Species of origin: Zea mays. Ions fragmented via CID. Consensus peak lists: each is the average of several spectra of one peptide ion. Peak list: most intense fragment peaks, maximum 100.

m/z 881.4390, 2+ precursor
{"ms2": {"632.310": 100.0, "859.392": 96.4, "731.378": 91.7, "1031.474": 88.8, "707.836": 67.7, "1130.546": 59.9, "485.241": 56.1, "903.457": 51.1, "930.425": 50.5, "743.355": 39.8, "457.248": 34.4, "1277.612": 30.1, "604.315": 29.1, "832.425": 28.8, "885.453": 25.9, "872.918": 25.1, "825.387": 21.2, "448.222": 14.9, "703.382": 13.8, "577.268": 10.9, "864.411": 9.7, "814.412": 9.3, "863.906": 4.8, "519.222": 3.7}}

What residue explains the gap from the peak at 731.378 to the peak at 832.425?
Observed 101.047, residue mass 101.048, matched to threonine (T).

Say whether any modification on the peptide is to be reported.
No, nothing to report.

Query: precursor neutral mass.
The neutral mass is 1760.863 Da, from (m/z − 1.00728) × 2.

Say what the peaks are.
- y(3) +WSR, 448.222
- y(4) +E, 577.268
- y(7) +PNA, 859.392
- y(8) +A, 930.425
- y(9) +T, 1031.474
- y(10) +V, 1130.546
- y(11) +F, 1277.612
- y(12)^2 +H, 707.836
- y(13)^2 +A, 743.355
- b(4), 485.241
- b(5) +F, 632.310
- b(6) +V, 731.378
- b(7) +T, 832.425
- b(8) +A, 903.457
- b(7)-H2O, 814.412
- b(8)-H2O, 885.453
- a(4), 457.248
- a(5), 604.315
- a(6), 703.382
- precursor-NH3^2, 872.918
- internal YAHF, 519.222

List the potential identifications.
LYAHFVTAPNAEWSR [confident, 99%]

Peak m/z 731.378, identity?
Identity of m/z 731.378: b(6) - the first 6 residues (LYAHFV), charge 1+.

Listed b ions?
b4, b5, b6, b7 and b8.